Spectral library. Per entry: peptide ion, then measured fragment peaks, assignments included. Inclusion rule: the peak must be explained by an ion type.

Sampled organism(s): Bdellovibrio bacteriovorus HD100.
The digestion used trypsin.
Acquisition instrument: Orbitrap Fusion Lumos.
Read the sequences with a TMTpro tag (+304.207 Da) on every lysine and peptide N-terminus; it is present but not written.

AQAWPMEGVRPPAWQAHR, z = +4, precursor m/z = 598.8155
[159.09, 73] [imm W]
[201.11, 9] [int PM-CO]
[229.10, 6] [int PM]
[305.21, 8] [intact tag]
[312.18, 4] [y2]
[358.14, 3] [int PME]
[376.25, 19] [b1]
[383.22, 4] [y3]
[476.32, 5] [a2]
[481.75, 3] [y8^2+]
[504.31, 50] [b2]
[547.35, 13] [a3]
[575.35, 100] [b3]
[629.34, 4] [y11-NH3^2+]
[637.84, 27] [y11^2+]
[670.33, 6] [int PMEGVR]
[702.37, 35] [y12^2+]
[733.43, 9] [a4]
[761.43, 13] [b4]
[767.89, 40] [y13^2+]
[807.90, 14] [y14-NH3^2+]
[816.41, 92] [y14^2+]
[945.46, 4] [y8-NH3]
[962.49, 23] [y8]
Assignment confidence: 0.99

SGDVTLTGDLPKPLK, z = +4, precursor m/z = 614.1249
[215.14, 5] [int TL]
[274.10, 13] [int TGD]
[305.21, 15] [intact tag]
[331.23, 19] [y3^2+]
[387.19, 5] [int LTGD]
[451.32, 58] [y1]
[530.36, 16] [int PK]
[564.29, 44] [b3]
[564.40, 14] [y2]
[595.91, 100] [y5^2+]
[652.45, 14] [y6^2+]
[661.46, 56] [y3]
[663.36, 34] [b4]
[709.96, 8] [y7^2+]
[738.48, 17] [y8^2+]
[746.40, 37] [b5-H2O]
[764.41, 59] [b5]
[789.00, 16] [y9^2+]
[859.49, 5] [b6-H2O]
[877.49, 11] [b6]
[1150.58, 17] [b9]
[1263.67, 3] [b10]
Assignment confidence: 0.99

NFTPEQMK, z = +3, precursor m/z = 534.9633
[120.08, 19] [imm F]
[199.11, 17] [int TP]
[227.10, 26] [int PE]
[305.21, 16] [intact tag]
[355.16, 21] [int PEQ]
[419.26, 68] [b1]
[451.32, 100] [y1]
[468.76, 6] [y5^2+]
[538.33, 28] [a2]
[566.33, 76] [b2]
[582.36, 52] [y2]
[639.38, 14] [a3]
[649.36, 14] [b3-H2O]
[667.37, 78] [b3]
[693.39, 24] [y3-NH3]
[710.42, 16] [y3]
[821.45, 7] [y4-H2O]
[839.46, 11] [y4]
[865.48, 7] [a5]
[893.47, 11] [b5]
[936.51, 12] [y5]
Assignment confidence: 0.99

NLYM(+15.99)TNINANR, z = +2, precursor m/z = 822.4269
[175.12, 3] [y1]
[419.26, 7] [b1]
[532.34, 10] [b2]
[667.41, 11] [a3]
[695.40, 6] [b3]
[701.37, 9] [y6]
[790.43, 100] [prec-CH4SO^2+]
[802.41, 4] [y7]
Assignment confidence: 0.99

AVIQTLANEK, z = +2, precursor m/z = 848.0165
[305.21, 30] [intact tag]
[348.26, 12] [a1]
[376.25, 77] [b1]
[447.32, 13] [a2]
[451.32, 47] [y1]
[475.32, 100] [b2]
[560.41, 8] [a3]
[580.36, 18] [y2]
[588.40, 53] [b3]
[694.40, 46] [y3]
[716.46, 54] [b4]
[765.44, 52] [y4]
[799.50, 12] [b5-H2O]
[817.51, 37] [b5]
[839.01, 7] [prec-H2O^2+]
[839.50, 35] [prec-NH3^2+]
[878.53, 29] [y5]
[912.58, 20] [b6-H2O]
[930.59, 35] [b6]
[979.57, 45] [y6]
[1001.63, 36] [b7]
[1090.61, 13] [y7-NH3]
[1107.63, 28] [y7]
[1115.67, 11] [b8]
[1220.72, 39] [y8]
[1244.72, 10] [b9]
[1319.79, 13] [y9]
Assignment confidence: 0.99